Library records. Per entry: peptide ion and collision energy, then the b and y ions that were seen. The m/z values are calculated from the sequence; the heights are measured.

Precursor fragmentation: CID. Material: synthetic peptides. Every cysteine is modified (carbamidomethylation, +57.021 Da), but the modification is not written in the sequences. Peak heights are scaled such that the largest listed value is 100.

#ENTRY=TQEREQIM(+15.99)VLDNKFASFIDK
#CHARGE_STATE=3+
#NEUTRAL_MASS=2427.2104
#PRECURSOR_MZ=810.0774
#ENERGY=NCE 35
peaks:
(262.14, 15) (y2)
(322.65, 5) (b5^2)
(340.68, 3) (y6^2)
(359.16, 5) (b3)
(375.22, 15) (y3)
(386.68, 4) (b6^2)
(414.22, 4) (y7^2)
(443.22, 7) (b7^2)
(478.27, 13) (y8^2)
(515.26, 9) (b4)
(516.74, 32) (b8^2)
(522.29, 16) (y4)
(535.29, 73) (y9^2)
(566.28, 36) (b9^2)
(592.80, 11) (y10^2)
(609.32, 27) (y5)
(622.82, 6) (b10^2)
(644.30, 10) (b5)
(649.34, 22) (y11^2)
(680.36, 59) (y6)
(698.88, 13) (y12^2)
(737.35, 5) (b12^2)
(772.36, 44) (b6)
(801.40, 51) (b13^2)
(827.43, 100) (y7)
(874.94, 36) (b14^2)
(885.44, 64) (b7)
(892.97, 4) (y15^2)
(910.45, 23) (b15^2)
(953.97, 18) (b16^2)
(955.52, 22) (y8)
(957.49, 11) (y16^2)
(1027.50, 18) (b17^2)
(1032.48, 34) (b8)
(1035.54, 11) (y17^2)
(1069.57, 32) (y9)
(1084.05, 33) (b18^2)
(1100.06, 12) (y18^2)
(1131.55, 40) (b9)
(1141.56, 97) (b19^2)
(1164.09, 2) (y19^2)
(1184.59, 53) (y10)
(1244.63, 41) (b10)
(1297.68, 26) (y11)
(1359.66, 57) (b11)
(1396.75, 12) (y12)
(1473.70, 5) (b12)
(1543.78, 2) (y13)
(1601.80, 2) (b13)

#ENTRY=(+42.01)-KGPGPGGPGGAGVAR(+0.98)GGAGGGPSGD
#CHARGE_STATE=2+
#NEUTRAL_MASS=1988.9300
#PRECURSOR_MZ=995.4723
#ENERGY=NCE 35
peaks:
(375.15, 13) (y4)
(382.21, 3) (b4)
(432.17, 10) (y5)
(489.19, 12) (y6)
(516.27, 1) (b13^2)
(529.75, 1) (y13^2)
(536.28, 10) (b6)
(546.22, 35) (y7)
(558.26, 2) (y14^2)
(593.30, 8) (b7)
(617.25, 10) (y8)
(622.29, 1) (y16^2)
(674.27, 21) (y9)
(731.30, 100) (y10)
(747.38, 7) (b9)
(751.38, 2) (b19^2)
(779.89, 1) (b20^2)
(804.40, 9) (b10)
(808.40, 11) (b21^2)
(833.38, 2) (y22^2)
(856.93, 19) (b22^2)
(875.44, 20) (b11)
(881.91, 4) (y23^2)
(888.38, 33) (y11)
(900.44, 11) (b23^2)
(928.95, 5) (b24^2)
(932.46, 6) (b12)
(959.42, 72) (y12)
(1031.53, 54) (b13)
(1058.49, 9) (y13)
(1102.56, 43) (b14)
(1115.51, 36) (y14)
(1186.54, 9) (y15)
(1243.57, 16) (y16)
(1259.65, 96) (b15)
(1300.59, 2) (y17)
(1316.67, 19) (b16)
(1373.69, 8) (b17)
(1397.64, 32) (y18)
(1444.73, 70) (b18)
(1454.66, 14) (y19)
(1501.75, 21) (b19)
(1511.68, 3) (y20)
(1558.77, 16) (b20)
(1608.74, 13) (y21)
(1615.79, 20) (b21)

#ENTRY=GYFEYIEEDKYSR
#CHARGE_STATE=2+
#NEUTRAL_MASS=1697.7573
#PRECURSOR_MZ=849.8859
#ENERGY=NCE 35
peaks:
(262.15, 3) (y2)
(368.16, 4) (b3)
(425.21, 17) (y3)
(497.20, 16) (b4)
(520.26, 4) (y8^2)
(553.31, 51) (y4)
(601.79, 23) (y9^2)
(637.78, 1) (b10^2)
(660.27, 23) (b5)
(666.31, 12) (y10^2)
(668.34, 36) (y5)
(739.84, 36) (y11^2)
(762.83, 6) (b12^2)
(773.35, 25) (b6)
(797.38, 55) (y6)
(821.38, 35) (y12^2)
(902.39, 9) (b7)
(926.42, 99) (y7)
(1031.44, 15) (b8)
(1039.51, 100) (y8)
(1146.46, 10) (b9)
(1202.57, 67) (y9)
(1274.56, 2) (b10)
(1331.61, 12) (y10)
(1437.62, 15) (b11)
(1478.68, 2) (y11)
(1524.65, 11) (b12)

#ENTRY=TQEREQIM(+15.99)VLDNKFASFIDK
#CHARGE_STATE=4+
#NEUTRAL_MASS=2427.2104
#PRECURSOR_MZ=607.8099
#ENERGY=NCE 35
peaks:
(230.11, 7) (b2)
(261.65, 1) (y4^2)
(262.14, 2) (y2)
(322.65, 1) (b5^2)
(359.16, 1) (b3)
(375.22, 2) (y3)
(386.68, 5) (b6^2)
(414.22, 3) (y7^2)
(443.22, 9) (b7^2)
(466.25, 1) (y12^3)
(478.27, 2) (y8^2)
(515.26, 8) (b4)
(516.74, 12) (b8^2)
(522.29, 3) (y4)
(534.60, 5) (b13^3)
(535.29, 45) (y9^2)
(552.96, 11) (y14^3)
(566.28, 10) (b9^2)
(583.63, 5) (b14^3)
(592.80, 17) (y10^2)
(595.65, 9) (y15^3)
(622.82, 5) (b10^2)
(644.30, 2) (b5)
(649.34, 14) (y11^2)
(680.36, 19) (y6)
(685.34, 3) (b17^3)
(690.69, 13) (y17^3)
(698.88, 30) (y12^2)
(723.03, 3) (b18^3)
(733.71, 100) (y18^3)
(737.35, 2) (b12^2)
(761.38, 2) (b19^3)
(772.36, 50) (b6)
(776.39, 7) (y19^3)
(801.40, 4) (b13^2)
(827.43, 9) (y7)
(828.94, 10) (y14^2)
(874.94, 2) (b14^2)
(885.44, 6) (b7)
(910.45, 1) (b15^2)
(953.97, 2) (b16^2)
(957.49, 2) (y16^2)
(1032.48, 2) (b8)

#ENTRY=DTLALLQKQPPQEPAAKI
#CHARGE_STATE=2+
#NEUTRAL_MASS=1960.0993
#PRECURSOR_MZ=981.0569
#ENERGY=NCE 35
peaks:
(331.23, 1) (y3)
(401.20, 7) (b4)
(499.32, 18) (y5)
(514.29, 10) (b5)
(627.37, 18) (b6)
(628.37, 3) (y6)
(724.42, 2) (y13^2)
(731.90, 2) (b13^2)
(755.43, 9) (b7)
(756.43, 1) (y7)
(780.96, 5) (y14^2)
(816.48, 5) (y15^2)
(851.46, 2) (b16^2)
(853.48, 9) (y8)
(873.02, 2) (y16^2)
(883.52, 6) (b8)
(915.51, 1) (b17^2)
(923.54, 18) (y17^2)
(950.53, 100) (y9)
(1011.58, 43) (b9)
(1078.59, 17) (y10)
(1108.64, 2) (b10)
(1206.68, 25) (y11)
(1334.74, 27) (y12)
(1447.83, 10) (y13)
(1462.79, 22) (b13)
(1560.91, 3) (y14)
(1630.88, 3) (b15)
(1631.95, 2) (y15)
(1701.92, 4) (b16)

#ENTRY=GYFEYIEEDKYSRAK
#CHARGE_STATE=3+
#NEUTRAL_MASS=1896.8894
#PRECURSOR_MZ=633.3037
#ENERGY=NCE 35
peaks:
(221.09, 3) (b2)
(368.16, 2) (b3)
(376.72, 2) (y6^2)
(434.24, 1) (y7^2)
(497.20, 2) (b4)
(498.76, 2) (y8^2)
(563.28, 4) (y9^2)
(619.82, 9) (y10^2)
(624.35, 16) (y5)
(660.27, 1) (b5)
(701.35, 28) (y11^2)
(752.44, 2) (y6)
(765.88, 24) (y12^2)
(773.35, 1) (b6)
(839.41, 100) (y13^2)
(840.88, 10) (b13^2)

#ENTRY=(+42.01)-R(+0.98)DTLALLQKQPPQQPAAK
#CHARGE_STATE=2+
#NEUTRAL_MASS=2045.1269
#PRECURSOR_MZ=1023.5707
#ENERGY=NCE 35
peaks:
(386.24, 12) (y4)
(416.18, 1) (b3)
(514.30, 3) (y5)
(529.26, 7) (b4)
(600.30, 24) (b5)
(605.84, 1) (b10^2)
(610.84, 2) (y11^2)
(642.36, 2) (y6)
(667.38, 3) (y12^2)
(702.90, 3) (b12^2)
(713.38, 17) (b6)
(723.92, 3) (y13^2)
(739.41, 11) (y7)
(759.44, 3) (y14^2)
(766.93, 1) (b13^2)
(815.99, 4) (y15^2)
(826.47, 11) (b7)
(830.95, 4) (b14^2)
(836.46, 100) (y8)
(866.51, 15) (y16^2)
(879.48, 2) (b15^2)
(915.00, 3) (b16^2)
(924.02, 19) (y17^2)
(950.52, 2) (b17^2)
(954.53, 1) (b8)
(964.52, 17) (y9)
(1082.62, 4) (b9)
(1092.62, 29) (y10)
(1210.68, 33) (b10)
(1220.67, 19) (y11)
(1307.73, 6) (b11)
(1333.76, 18) (y12)
(1404.78, 2) (b12)
(1446.84, 10) (y13)
(1517.88, 4) (y14)
(1532.84, 2) (b13)
(1660.90, 6) (b14)

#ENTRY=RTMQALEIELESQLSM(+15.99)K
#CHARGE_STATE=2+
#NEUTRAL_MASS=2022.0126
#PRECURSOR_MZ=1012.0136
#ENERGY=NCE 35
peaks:
(294.15, 2) (y2)
(381.18, 12) (y3)
(389.20, 1) (b3)
(472.26, 2) (b8^2)
(476.24, 3) (y8^2)
(494.26, 7) (y4)
(517.26, 8) (b4)
(536.78, 8) (b9^2)
(540.77, 2) (y9^2)
(588.29, 7) (b5)
(593.32, 3) (b10^2)
(622.32, 9) (y5)
(657.84, 8) (b11^2)
(701.38, 30) (b6)
(709.35, 41) (y6)
(765.39, 7) (b13^2)
(817.92, 1) (y14^2)
(821.93, 14) (b14^2)
(830.42, 61) (b7)
(838.40, 16) (y7)
(865.44, 6) (b15^2)
(883.44, 4) (y15^2)
(933.96, 3) (y16^2)
(938.96, 7) (b16^2)
(943.50, 64) (b8)
(951.48, 39) (y8)
(1072.55, 77) (b9)
(1080.52, 26) (y9)
(1185.63, 47) (b10)
(1193.61, 27) (y10)
(1314.67, 100) (b11)
(1322.65, 11) (y11)
(1401.70, 19) (b12)
(1435.73, 8) (y12)
(1506.77, 2) (y13)
(1529.76, 36) (b13)
(1642.85, 62) (b14)
(1729.88, 22) (b15)
(1765.87, 1) (y15)
(1866.92, 4) (y16)
(1876.91, 4) (b16)